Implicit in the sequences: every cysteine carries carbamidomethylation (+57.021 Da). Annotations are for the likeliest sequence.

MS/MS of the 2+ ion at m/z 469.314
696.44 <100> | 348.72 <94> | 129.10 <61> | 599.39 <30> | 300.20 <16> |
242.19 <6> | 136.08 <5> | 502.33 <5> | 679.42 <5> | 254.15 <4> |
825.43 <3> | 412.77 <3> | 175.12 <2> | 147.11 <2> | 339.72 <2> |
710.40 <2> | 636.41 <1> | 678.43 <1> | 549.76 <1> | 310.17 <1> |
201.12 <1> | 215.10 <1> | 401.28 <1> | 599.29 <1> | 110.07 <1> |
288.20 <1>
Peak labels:
175.12 y1
288.20 y2
401.28 y3
502.33 y4
599.39 y5
300.20 y5^2+
696.44 y6
348.72 y6^2+
412.77 y7^2+
242.19 b2
678.43 y6-H2O
679.42 y6-NH3
339.72 y6-H2O^2+
Peptide candidates:
  IKPPTILR [confident]
Modifications: none
Residues whose order the peaks leave open: none

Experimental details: The sample comes from Homo sapiens. The experiment used HCD for fragmentation.